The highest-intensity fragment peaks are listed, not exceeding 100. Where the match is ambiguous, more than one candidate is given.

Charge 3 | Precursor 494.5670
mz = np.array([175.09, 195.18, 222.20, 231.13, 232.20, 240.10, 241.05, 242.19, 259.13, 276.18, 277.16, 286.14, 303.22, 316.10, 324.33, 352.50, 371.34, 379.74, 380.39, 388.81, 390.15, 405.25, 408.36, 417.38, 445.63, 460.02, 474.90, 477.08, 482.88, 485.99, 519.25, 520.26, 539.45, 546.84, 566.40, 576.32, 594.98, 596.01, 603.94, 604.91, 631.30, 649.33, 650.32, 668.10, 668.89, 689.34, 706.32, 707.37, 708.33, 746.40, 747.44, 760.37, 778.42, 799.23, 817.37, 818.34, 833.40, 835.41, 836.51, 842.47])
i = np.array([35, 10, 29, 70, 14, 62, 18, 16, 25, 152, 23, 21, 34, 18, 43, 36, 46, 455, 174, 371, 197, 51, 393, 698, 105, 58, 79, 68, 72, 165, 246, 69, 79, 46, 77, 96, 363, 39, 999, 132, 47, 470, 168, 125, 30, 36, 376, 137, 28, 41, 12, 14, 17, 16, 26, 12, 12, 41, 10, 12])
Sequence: FKEEDE[+57.0215]KESQR [possible] / FKEED[+57.0215]EKESQR [unlikely] / FKEEDEKE[+57.0215]SQR [unlikely]
Precursor neutral mass: 1480.679 Da
Matched peaks under the best match: 175.09 (y1+), 276.18 (b2+), 286.14 (y2-NH3+), 303.22 (y2+), 324.33 (y5++), 390.15 (y3+), 405.25 (b3+), 408.36 (y6-H2O++), 417.38 (y6++), 445.63 (y10+++), 474.90 (y7++), 519.25 (y4+), 520.26 (y4+ isotope), 539.45 (y8++), 546.84 (b8++), 594.98 (y9-H2O++), 603.94 (y9++), 631.30 (b5-H2O+), 649.33 (b5+), 650.32 (b5+ isotope), 668.10 (y10++), 817.37 (b6-H2O+), 833.40 (y6+), 835.41 (b6+), 836.51 (b6+ isotope)

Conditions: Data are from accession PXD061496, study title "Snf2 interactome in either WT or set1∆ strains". The sample was obtained from Saccharomyces cerevisiae. Sample conditions: material: Snf2-GFP affinity purification; extract: GFP nanobody pull-down, in-gel trypsin digest. Digestion was done with trypsin. Run on Orbitrap Fusion. Expect fragment mass errors of up to 0.5 m/z.